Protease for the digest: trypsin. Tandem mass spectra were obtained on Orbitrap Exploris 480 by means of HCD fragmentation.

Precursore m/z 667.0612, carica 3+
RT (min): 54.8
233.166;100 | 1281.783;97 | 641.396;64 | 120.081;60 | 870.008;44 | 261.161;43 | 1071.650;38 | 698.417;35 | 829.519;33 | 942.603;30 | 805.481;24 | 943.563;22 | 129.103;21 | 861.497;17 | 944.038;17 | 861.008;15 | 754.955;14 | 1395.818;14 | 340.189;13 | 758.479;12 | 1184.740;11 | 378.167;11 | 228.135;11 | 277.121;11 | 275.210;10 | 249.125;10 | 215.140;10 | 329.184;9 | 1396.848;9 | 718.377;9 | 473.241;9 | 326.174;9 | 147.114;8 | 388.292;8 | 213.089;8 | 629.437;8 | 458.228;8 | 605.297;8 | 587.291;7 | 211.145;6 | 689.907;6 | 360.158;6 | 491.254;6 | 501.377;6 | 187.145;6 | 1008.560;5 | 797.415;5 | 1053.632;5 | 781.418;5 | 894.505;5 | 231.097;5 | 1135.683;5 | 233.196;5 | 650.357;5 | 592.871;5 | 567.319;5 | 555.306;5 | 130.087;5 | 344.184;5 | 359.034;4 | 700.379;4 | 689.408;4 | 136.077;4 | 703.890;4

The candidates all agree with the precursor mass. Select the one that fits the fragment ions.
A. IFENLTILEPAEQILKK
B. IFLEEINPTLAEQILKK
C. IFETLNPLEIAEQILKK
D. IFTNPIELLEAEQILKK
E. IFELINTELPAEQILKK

Answer: C (IFETLNPLEIAEQILKK).

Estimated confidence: 0.99
Fragment annotation:
120.08,imm(F)
129.10,y1-H2O
130.09,y1-NH3
147.11,y1
187.15,internal TL-CO
211.15,internal PL
213.09,internal ET-H2O
215.14,internal TL
228.14,internal LN
231.10,internal ET
233.17,a2
249.13,internal FE-CO
261.16,b2
275.21,y2
277.12,internal FE
326.17,internal ETL-H2O
329.18,internal TLN
340.19,internal PLE
344.18,internal ETL
360.16,internal FET-H2O
378.17,internal FET
388.29,y3
458.23,internal ETLN
473.24,b4-H2O
491.25,b4
501.38,y4
592.87,y10++
629.44,y5
641.40,y11++
689.41,y12-H2O++
689.91,y12-NH3++
698.42,y12++
700.38,b6-H2O
718.38,b6
754.96,y13++
758.48,y6
797.42,b7-H2O
805.48,y14++
829.52,y7
861.01,y15-H2O++
861.50,y15-NH3++
870.01,y15++
942.60,y8
1053.63,y9-H2O
1071.65,y9
1184.74,y10
1281.78,y11
1395.82,y12